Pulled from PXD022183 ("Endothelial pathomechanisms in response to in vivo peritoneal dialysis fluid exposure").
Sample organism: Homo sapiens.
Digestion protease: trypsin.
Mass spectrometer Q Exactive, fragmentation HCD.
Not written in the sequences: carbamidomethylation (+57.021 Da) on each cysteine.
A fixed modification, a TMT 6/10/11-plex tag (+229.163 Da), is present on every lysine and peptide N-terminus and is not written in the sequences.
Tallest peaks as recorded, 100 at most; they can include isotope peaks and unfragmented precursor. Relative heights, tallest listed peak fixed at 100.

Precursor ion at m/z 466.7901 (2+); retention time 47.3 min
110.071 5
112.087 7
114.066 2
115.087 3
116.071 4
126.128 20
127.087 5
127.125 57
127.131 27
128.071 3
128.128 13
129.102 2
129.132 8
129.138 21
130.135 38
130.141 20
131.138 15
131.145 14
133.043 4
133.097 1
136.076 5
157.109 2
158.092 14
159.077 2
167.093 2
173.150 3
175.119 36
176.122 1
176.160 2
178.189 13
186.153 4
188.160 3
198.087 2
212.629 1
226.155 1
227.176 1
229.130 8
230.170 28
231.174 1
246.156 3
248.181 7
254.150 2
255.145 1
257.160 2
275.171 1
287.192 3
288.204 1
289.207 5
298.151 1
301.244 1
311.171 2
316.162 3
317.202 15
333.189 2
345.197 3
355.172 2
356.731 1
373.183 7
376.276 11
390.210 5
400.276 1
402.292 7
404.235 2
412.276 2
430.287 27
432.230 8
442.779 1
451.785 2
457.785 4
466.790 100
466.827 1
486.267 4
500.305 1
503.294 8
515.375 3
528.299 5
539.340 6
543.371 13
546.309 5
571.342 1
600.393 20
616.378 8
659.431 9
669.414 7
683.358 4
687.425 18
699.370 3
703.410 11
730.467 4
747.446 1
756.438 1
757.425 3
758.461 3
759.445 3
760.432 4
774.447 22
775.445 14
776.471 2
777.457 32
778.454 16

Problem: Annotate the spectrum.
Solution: 112.09 (imm(R-17)); 126.13 (tag reporter); 127.13 (tag reporter); 127.13 (tag reporter); 128.13 (tag reporter); 129.13 (tag reporter); 129.14 (tag reporter); 130.14 (tag reporter); 130.14 (tag reporter); 131.14 (tag reporter); 131.15 (tag reporter); 157.11 (y1-18); 158.09 (y1-17); 159.08 (SA internal); 175.12 (y1); 176.12 (y1 M+1); 227.18 (II internal); 229.13 (y2-17); 230.17 (intact tag); 231.17 (intact tag M+1); 246.16 (y2); 289.21 (a1); 316.16 (y3-17); 317.20 (b1); 333.19 (y3); 373.18 (y4-17); 390.21 (y4); 402.29 (a2); 412.28 (b2-18); 430.29 (b2); 457.79 (p-18(2+)); 466.79 (p(2+)); 486.27 (y5-17); 503.29 (y5); 515.38 (a3); 543.37 (b3); 600.39 (b4); 616.38 (y6); 659.43 (a5); 669.41 (b5-18); 687.43 (b5); 730.47 (a6); 758.46 (b6)

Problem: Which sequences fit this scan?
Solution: SIIGSAR - secure

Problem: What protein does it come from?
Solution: Large ribosomal subunit protein uL11m (MRPL11, Q9Y3B7), residues 143 to 149.

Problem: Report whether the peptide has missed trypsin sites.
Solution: No.

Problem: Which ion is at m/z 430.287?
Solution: That peak, m/z 430.287, is b2: the first 2 residues (SI), charge 1+.

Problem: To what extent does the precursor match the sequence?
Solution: m/z (calc) = 466.7900; error = +0.3 ppm.